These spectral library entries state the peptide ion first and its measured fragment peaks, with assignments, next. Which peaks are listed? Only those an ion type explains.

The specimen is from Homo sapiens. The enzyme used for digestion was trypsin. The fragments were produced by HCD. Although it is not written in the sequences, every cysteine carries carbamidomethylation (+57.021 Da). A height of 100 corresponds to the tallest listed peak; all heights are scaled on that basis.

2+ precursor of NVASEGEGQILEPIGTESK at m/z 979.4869
186.12; I=20 [a_2]
214.12; I=37 [b_2]
234.14; I=3 [y_2]
285.15; I=20 [b_3]
372.19; I=4 [b_4]
464.23; I=3 [y_4]
483.21; I=3 [b_5-18]
521.26; I=27 [y_5]
687.29; I=4 [b_7]
731.39; I=100 [y_7]
842.42; I=5 [y_8-18]
860.43; I=27 [y_8]
872.38; I=11 [b_9]
968.44; I=4 [b_10-17]
973.52; I=40 [y_9]
985.46; I=11 [b_10]
1086.60; I=24 [y_10]
1098.54; I=4 [b_11]
1210.56; I=4 [b_12-17]
1227.59; I=9 [b_12]
1271.69; I=23 [y_12]
1400.71; I=4 [y_13]
1457.76; I=32 [y_14]
1586.80; I=5 [y_15]
1673.82; I=12 [y_16]
1744.84; I=10 [y_17]
Confidence: very strong

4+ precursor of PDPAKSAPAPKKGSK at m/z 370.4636
129.10; I=100 [y_1-18]
130.09; I=6 [y_1-17]
131.08; I=16 [SA-28 internal]
141.10; I=46 [PA-28 internal]
147.11; I=8 [y_1]
159.08; I=9 [SA internal]
169.10; I=36 [PA internal]
185.09; I=36 [a_2]
186.12; I=7 [KG internal]
200.14; I=6 [AK internal]
213.09; I=65 [b_2]
226.15; I=17 [PK internal]
271.51; I=6 [y_8(3+)]
291.17; I=15 [y_3]
297.19; I=11 [PAK internal]
310.14; I=8 [b_3]
313.70; I=8 [y_6-18(2+)]
322.71; I=17 [y_6(2+)]
334.17; I=8 [b_7(2+)]
353.18; I=5 [a_4]
354.25; I=7 [PKK internal]
381.18; I=10 [b_4]
397.75; I=10 [y_8-18(2+)]
401.25; I=5 [y_4-18]
406.75; I=30 [y_8(2+)]
419.26; I=13 [y_4]
422.92; I=16 [y_13(3+)]
455.26; I=10 [PAKSA internal]
485.79; I=5 [y_10(2+)]
540.83; I=5 [y_11-18(2+)]
547.36; I=6 [y_5]
549.83; I=6 [y_11(2+)]
626.40; I=10 [y_6-18]
644.41; I=41 [y_6]
715.44; I=10 [y_7]
812.50; I=10 [y_8]
Confidence: very strong

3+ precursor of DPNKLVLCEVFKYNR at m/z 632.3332
133.04; I=18 [imm. C(cam)]
136.07; I=47 [imm. Y]
175.12; I=37 [y_1]
184.11; I=8 [PN-28 internal]
185.09; I=25 [a_2]
185.16; I=43 [LV-28 internal]
212.10; I=11 [PN internal]
213.09; I=8 [b_2]
213.16; I=25 [LV internal]
438.20; I=10 [b_4-17]
452.22; I=45 [y_3]
453.28; I=9 [PNKL internal]
580.32; I=41 [y_4]
593.99; I=36 [y_14(3+)]
614.81; I=38 [y_9(2+)]
664.34; I=30 [y_10(2+)]
720.88; I=24 [y_11(2+)]
727.38; I=100 [y_5]
784.92; I=27 [y_12(2+)]
826.45; I=40 [y_6]
955.49; I=34 [y_7]
1115.51; I=48 [y_8]
1228.61; I=27 [y_9]
Confidence: very strong

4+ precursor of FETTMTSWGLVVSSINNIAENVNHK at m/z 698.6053
120.08; I=26 [imm. F]
159.09; I=43 [imm. W]
171.15; I=16 [VV-28 internal]
199.15; I=9 [VV internal]
229.10; I=9 [NN internal]
249.13; I=30 [a_2]
270.18; I=13 [GLV internal]
277.12; I=27 [b_2]
284.17; I=12 [y_2]
342.18; I=10 [INN internal]
398.22; I=19 [y_3]
497.29; I=9 [y_4]
576.80; I=14 [y_10(2+)]
611.33; I=23 [y_5]
633.34; I=11 [y_11(2+)]
676.86; I=25 [y_12(2+)]
711.86; I=13 [y_13-17(2+)]
720.37; I=63 [y_13(2+)]
740.38; I=26 [y_6]
761.40; I=14 [y_14-17(2+)]
769.91; I=51 [y_14(2+)]
780.33; I=8 [b_7-18]
794.39; I=14 [y_7-17]
811.41; I=100 [y_7]
819.45; I=18 [y_15(2+)]
819.94; I=21 [y_15(2+) M+1]
904.50; I=13 [y_17(2+)]
924.50; I=23 [y_8]
1023.43; I=25 [b_9-18]
1038.54; I=25 [y_9]
1041.44; I=14 [b_9]
1135.57; I=12 [y_10-17]
1152.59; I=38 [y_10]
1439.74; I=10 [y_13]
Confidence: very strong

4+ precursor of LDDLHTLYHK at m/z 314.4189
110.07; I=100 [imm. H]
129.10; I=21 [y_1-18]
130.09; I=19 [y_1-17]
136.08; I=25 [imm. Y]
147.11; I=23 [y_1]
201.12; I=15 [a_2]
203.07; I=16 [DD-28 internal]
231.06; I=8 [DD internal]
239.11; I=5 [HT internal]
251.15; I=19 [LH internal]
266.16; I=12 [y_2-18]
273.14; I=7 [YH-28 internal]
284.17; I=22 [y_2]
301.13; I=19 [YH internal]
366.18; I=6 [DLH internal]
390.71; I=13 [y_6-18(2+)]
399.72; I=15 [y_6(2+)]
447.24; I=19 [y_3]
515.27; I=8 [HTLY internal]
560.32; I=7 [y_4]
643.36; I=6 [y_5-18]
661.37; I=16 [y_5]
Confidence: very strong